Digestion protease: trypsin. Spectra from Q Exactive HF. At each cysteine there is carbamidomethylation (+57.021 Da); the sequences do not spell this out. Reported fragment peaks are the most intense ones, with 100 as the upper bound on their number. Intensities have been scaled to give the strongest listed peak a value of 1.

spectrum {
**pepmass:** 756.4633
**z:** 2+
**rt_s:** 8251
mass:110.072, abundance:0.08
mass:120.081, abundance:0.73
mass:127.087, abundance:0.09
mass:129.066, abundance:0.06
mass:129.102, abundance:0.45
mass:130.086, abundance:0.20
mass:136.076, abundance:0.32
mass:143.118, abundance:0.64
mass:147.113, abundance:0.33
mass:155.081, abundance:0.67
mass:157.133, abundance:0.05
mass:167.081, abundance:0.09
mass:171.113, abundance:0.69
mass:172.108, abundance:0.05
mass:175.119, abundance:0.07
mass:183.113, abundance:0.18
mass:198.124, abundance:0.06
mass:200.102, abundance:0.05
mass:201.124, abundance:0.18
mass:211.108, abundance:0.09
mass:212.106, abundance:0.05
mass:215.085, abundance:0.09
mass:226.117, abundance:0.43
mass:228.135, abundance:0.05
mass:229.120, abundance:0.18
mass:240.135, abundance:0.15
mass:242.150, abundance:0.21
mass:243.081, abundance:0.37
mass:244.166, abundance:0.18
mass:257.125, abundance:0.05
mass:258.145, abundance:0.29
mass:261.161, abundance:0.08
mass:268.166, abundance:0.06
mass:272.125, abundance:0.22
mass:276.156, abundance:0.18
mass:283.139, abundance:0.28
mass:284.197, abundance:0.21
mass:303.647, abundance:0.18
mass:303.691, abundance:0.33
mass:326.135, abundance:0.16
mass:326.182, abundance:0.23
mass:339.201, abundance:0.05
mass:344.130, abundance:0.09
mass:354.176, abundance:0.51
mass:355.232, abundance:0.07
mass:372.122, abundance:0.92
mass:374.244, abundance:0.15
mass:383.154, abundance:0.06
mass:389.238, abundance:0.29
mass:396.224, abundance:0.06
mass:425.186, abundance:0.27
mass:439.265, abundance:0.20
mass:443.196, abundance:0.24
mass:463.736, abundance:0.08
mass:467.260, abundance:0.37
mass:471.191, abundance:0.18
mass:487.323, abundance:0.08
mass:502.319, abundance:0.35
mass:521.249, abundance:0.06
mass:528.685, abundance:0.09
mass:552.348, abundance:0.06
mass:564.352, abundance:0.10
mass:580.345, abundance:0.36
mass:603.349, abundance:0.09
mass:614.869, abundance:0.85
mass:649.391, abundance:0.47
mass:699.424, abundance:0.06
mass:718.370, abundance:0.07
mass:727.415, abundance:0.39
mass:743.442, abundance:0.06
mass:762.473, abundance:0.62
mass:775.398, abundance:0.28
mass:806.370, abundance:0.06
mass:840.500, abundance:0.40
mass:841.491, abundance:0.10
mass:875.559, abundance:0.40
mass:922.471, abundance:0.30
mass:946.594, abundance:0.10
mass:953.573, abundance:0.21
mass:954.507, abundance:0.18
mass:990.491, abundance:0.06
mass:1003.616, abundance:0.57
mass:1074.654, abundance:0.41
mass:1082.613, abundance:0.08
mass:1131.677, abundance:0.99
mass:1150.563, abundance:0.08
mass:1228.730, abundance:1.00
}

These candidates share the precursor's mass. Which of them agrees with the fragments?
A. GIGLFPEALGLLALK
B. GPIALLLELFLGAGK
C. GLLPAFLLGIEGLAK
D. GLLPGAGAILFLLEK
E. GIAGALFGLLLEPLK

Select D (GLLPGAGAILFLLEK).

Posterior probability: 0.99
Fragment matches:
120.08  imm. F
127.09  int. PG-CO
129.07  int. GA
129.10  y1-H2O+
130.09  y1-NH3+
143.12  a2+
147.11  y1+
155.08  int. PG
171.11  b2+
200.10  int. AGA
226.12  int. PGA
242.15  int. GAI
257.13  int. GAGA
258.15  y2-H2O+
261.16  int. LF
268.17  int. LPG
276.16  y2+
283.14  int. PGAG
284.20  b3+
339.20  int. LPGA
354.18  int. PGAGA
355.23  int. GAIL
374.24  int. ILF
389.24  y3+
467.26  int. PGAGAI
487.32  int. ILFL
502.32  y4+
614.87  y12++
649.39  y5+
762.47  y6+
875.56  y7+
946.59  y8+
1003.62  y9+
1074.65  y10+
1131.68  y11+
1228.73  y12+